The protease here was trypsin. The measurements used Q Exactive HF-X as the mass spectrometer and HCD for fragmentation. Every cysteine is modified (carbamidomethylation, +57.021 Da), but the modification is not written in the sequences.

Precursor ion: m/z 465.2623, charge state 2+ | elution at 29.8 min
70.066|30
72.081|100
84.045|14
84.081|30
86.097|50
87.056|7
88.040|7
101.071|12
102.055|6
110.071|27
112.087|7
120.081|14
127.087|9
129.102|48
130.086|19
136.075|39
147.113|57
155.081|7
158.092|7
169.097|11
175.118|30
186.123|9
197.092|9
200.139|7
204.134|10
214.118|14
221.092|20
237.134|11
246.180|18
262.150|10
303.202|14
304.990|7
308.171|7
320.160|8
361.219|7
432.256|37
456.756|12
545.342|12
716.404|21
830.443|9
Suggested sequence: VNGNIAVSR
Match probability: 99%
Elemental formula: C38H68N14O13
Mass error: +1.1 ppm
Bonds covered: 7 of 8
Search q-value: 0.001
Precursor neutral mass: 928.510 Da
Matched peaks: 72.081 -> imm. V, 86.097 -> imm. L/I, 432.256 -> y4, 175.118 -> y1, 716.404 -> y7, 214.118 -> b2, 545.342 -> y5, 262.150 -> y2, 197.092 -> b2-NH3, 830.443 -> y8, 186.123 -> a2, 361.219 -> y3, 87.056 -> imm. N, 112.087 -> imm. R-NH3, 158.092 -> y1-NH3